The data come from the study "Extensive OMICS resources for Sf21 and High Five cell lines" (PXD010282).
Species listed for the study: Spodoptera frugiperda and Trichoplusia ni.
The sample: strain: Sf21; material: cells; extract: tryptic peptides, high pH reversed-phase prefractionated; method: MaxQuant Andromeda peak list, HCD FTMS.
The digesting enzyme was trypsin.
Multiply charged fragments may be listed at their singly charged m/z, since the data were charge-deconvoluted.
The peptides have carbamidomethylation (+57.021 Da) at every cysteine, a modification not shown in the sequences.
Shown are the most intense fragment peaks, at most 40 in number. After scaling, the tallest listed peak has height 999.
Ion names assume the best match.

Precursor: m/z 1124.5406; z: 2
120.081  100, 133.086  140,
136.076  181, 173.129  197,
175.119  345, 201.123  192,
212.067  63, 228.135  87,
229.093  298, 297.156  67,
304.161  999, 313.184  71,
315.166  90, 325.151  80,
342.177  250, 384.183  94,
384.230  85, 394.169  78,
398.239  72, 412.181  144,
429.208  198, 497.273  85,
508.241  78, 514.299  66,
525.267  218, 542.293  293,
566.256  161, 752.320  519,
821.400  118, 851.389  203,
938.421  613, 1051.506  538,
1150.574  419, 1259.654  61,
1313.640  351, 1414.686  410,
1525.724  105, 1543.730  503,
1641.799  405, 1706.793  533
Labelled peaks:
175.12,y1+
304.16,y2+
566.26,y4+
752.32,y6+
851.39,y7+
938.42,y8+
1051.51,y9+
1150.57,y10+
1313.64,y11+
1414.69,y12+
1543.73,y13+
1706.79,y14+
201.12,b2+
315.17,b3+
429.21,b4+
542.29,b5+
1525.72,y13-H2O+
297.16,b3-H2O+
412.18,b4-NH3+
525.27,b5-NH3+
173.13,a2+
514.30,a5+
228.14,internal LN
229.09,internal NN
342.18,internal LNN
120.08,imm F
136.08,imm Y
Putative IDs:
  SLNNLYETYVLSVGEFDER (0.99)
Matched intensity: 85%
Bonds covered: 15 of 18
Neutral mass: 2247.067 Da